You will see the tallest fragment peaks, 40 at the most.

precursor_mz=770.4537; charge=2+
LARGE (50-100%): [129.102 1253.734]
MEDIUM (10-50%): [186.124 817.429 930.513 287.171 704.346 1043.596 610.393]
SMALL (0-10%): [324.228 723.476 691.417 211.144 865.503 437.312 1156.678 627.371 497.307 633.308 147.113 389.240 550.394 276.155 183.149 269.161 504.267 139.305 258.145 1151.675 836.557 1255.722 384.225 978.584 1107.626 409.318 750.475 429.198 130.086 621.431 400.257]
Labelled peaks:
147.113,y1
276.155,y2
389.240,y3
504.267,y4
633.308,y5
704.346,y6
817.429,y7
930.513,y8
1043.596,y9
1156.678,y10
1253.734,y11
627.371,y11 2+
691.417,y12 2+
287.171,b3
384.225,b4
497.307,b5
610.393,b6
723.476,b7
836.557,b8
1151.675,b11
129.102,y1-H2O
130.086,y1-NH3
258.145,y2-H2O
269.161,b3-H2O
183.149,internal PL-CO
186.124,internal GK
211.144,internal PL
324.228,internal PLL
429.198,internal IAED
437.312,internal PLLI
550.394,internal PLLII
621.431,internal PLLIIA
Possible peptides:
1. TGKPLLIIAEDIEK [high, 99%]
Matched intensity: 94%
Bond coverage: 12 of 13
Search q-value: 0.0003

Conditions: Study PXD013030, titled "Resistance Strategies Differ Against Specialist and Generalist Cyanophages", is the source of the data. Protease for the digest: trypsin. Acquisition: HCD on Q Exactive.